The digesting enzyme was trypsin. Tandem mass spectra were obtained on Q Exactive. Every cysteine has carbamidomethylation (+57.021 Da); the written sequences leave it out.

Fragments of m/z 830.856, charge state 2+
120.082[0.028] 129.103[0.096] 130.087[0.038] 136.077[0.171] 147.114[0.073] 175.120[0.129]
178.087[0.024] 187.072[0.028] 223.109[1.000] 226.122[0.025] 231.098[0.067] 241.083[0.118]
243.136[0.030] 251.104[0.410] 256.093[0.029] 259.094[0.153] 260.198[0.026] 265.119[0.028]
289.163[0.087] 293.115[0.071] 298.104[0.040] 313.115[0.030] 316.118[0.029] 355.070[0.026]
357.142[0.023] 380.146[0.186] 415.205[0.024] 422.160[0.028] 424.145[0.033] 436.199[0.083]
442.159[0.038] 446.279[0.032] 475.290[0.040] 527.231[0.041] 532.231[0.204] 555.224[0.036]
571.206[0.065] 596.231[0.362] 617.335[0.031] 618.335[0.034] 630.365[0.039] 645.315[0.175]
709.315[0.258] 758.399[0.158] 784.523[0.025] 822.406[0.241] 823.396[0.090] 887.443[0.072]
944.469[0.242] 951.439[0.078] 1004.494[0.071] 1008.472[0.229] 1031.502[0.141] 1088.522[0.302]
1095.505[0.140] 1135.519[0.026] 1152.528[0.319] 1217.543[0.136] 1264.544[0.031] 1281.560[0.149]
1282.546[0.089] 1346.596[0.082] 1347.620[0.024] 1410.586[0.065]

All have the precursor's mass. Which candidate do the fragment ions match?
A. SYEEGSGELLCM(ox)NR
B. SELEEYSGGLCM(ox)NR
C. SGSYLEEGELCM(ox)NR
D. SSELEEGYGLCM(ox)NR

A; SYEEGSGELLCM(ox)NR.

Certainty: 99%
Assigned peaks:
immonium Y	136.077
y1	175.120
int EG	187.072
a2	223.109
int EE-CO	231.098
int EE-H2O	241.083
int EL	243.136
b2	251.104
int EE	259.094
int YE-CO	265.119
y2	289.163
int YE	293.115
int EEG-H2O	298.104
int EEG	316.118
b3	380.146
int YEE	422.160
y3	436.199
y4-CH4SO	532.231
y4	596.231
y5-CH4SO	645.315
y5	709.315
y6-CH4SO	758.399
y6	822.406
y7-CH4SO	887.443
y8-CH4SO	944.469
y7	951.439
y8	1008.472
y9-CH4SO	1031.502
y10-CH4SO	1088.522
y9	1095.505
y10	1152.528
y11-NH3	1264.544
y11	1281.560
y12	1410.586